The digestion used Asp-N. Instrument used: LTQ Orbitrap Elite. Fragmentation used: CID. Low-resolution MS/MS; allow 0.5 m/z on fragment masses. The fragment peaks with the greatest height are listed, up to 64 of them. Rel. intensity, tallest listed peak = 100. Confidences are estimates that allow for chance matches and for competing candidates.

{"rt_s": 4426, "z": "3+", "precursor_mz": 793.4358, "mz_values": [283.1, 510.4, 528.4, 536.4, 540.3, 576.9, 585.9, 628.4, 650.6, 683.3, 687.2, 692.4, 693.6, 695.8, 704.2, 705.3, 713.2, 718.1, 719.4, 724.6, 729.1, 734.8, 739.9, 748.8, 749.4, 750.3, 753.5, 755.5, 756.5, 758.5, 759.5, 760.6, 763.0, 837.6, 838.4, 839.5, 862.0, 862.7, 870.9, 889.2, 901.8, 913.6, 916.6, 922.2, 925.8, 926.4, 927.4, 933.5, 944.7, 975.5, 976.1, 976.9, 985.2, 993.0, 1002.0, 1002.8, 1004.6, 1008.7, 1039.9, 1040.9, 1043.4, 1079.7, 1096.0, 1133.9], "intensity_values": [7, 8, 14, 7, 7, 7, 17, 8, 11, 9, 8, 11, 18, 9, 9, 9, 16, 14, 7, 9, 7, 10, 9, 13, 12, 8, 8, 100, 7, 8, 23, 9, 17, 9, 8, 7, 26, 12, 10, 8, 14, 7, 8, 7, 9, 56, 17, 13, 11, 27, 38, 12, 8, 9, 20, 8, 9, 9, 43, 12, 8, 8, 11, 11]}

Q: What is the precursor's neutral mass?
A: The neutral mass is 2377.286 Da, from (m/z − 1.00728) × 3.

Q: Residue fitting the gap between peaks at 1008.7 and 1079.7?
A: That is a gap of 71.0, so it matches alanine (A) (residue mass 71.0).

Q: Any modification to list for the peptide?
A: Nope.

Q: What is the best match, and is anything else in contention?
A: DGKKVKADASAVEAFRKSLTSLG, 0.99

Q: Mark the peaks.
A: y7+ (705.3), y9+ (1008.7), y10+ (1079.7), y10++ (540.3), y17++ (862.0), y18++ (926.4), y19++ (975.5), y20++ (1039.9), y20+++ (693.6), y22+++ (755.5), b5+ (528.4), b9+ (913.6), b11++ (536.4), b12++ (585.9), b13++ (650.6), b15++ (759.5), b16++ (837.6), b17++ (901.8), b19++ (1002.0), b21++ (1096.0), b3-H2O+ (283.1), b12-H2O++ (576.9), a6+ (628.4)

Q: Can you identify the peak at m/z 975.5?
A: The peak at m/z 975.5 is the ion y19++, which here means the last 19 residues (VKADASAVEAFRKSLTSLG), charge 2+.

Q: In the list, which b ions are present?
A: b5, b9, b11, b12, b13, b15, b16, b17, b19 and b21.

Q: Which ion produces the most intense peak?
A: What appears at m/z 755.5 is y22+++, namely the last 22 residues (GKKVKADASAVEAFRKSLTSLG), charge 3+.

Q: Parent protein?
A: Phosphoglycerate kinase (pgk1, O60101), residues 134 to 156.